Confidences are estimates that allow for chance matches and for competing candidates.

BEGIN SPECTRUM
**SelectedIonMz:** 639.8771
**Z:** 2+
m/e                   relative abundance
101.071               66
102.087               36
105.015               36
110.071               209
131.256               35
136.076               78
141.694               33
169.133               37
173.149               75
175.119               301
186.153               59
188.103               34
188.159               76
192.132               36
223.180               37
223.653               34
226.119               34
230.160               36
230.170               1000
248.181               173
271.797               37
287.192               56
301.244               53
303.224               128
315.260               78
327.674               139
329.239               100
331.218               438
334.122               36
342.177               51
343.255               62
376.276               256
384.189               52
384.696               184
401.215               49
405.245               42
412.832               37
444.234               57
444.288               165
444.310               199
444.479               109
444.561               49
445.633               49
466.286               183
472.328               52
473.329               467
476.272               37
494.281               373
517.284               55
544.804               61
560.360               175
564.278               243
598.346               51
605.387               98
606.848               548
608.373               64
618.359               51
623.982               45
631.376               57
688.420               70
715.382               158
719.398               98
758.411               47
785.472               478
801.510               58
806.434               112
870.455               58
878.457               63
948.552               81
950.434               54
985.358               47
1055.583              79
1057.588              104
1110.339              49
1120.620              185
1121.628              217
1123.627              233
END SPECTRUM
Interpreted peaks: 101.071 -> Q immonium, 136.076 -> Y immonium, 230.170 -> cleaved tag, 303.224 -> a(1), 331.218 -> b(1), 376.276 -> y(1), 466.286 -> a(2), 473.329 -> y(2), 476.272 -> b(2)-H2O, 494.281 -> b(2), 560.360 -> y(3), 688.420 -> y(4), 719.398 -> b(4), 785.472 -> y(5)
Leading candidate: [TMT6plex]-TYPQSPK[TMT6plex]
Certainty: 99%
Lower-ranked matches: none in contention
Modified residues: a TMT 6/10/11-plex tag on the N-terminus and a TMT 6/10/11-plex tag on K7
Formula: C53[13C]8H97N11[15N]2O16
Theoretical neutral mass: 1277.7385 Da
Error: +0.9 ppm
Bond coverage: 6 of 6
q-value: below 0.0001
Organism: Rattus norvegicus
Observed mass: 1277.740 Da

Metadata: The sample analysed here came from Rattus norvegicus. The protease here was trypsin. For these measurements the instrument was LTQ Orbitrap Elite.